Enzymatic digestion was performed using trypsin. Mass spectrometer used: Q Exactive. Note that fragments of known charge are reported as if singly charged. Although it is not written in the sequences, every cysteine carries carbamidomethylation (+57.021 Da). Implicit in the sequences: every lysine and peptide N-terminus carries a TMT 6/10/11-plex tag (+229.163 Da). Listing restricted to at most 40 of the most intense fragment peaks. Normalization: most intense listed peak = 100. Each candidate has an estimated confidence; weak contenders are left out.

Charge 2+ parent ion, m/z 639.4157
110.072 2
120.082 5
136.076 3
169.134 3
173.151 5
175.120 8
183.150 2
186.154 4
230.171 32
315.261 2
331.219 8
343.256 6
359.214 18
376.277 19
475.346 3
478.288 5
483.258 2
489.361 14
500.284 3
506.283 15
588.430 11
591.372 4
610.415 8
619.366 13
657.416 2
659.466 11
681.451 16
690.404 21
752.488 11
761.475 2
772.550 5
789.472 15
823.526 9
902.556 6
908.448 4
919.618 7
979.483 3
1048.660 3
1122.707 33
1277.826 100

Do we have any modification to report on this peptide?
No reportable modification.

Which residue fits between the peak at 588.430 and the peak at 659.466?
Gap of 71.036 observed, consistent with residue mass 71.037 for alanine (A).

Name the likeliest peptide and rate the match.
{"EFLAVLK": 0.99}

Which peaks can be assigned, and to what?
120.08,immonium F
230.17,tag ion
331.22,a1
359.21,b1
376.28,y1
478.29,a2
489.36,y2
506.28,b2
588.43,y3
591.37,a3
619.37,b3
659.47,y4
690.40,b4
761.48,a5
772.55,y5
789.47,b5
902.56,b6
919.62,y6
1277.83,precursor

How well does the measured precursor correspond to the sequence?
m/z calculated: 639.4153. Resulting error: +0.6 ppm.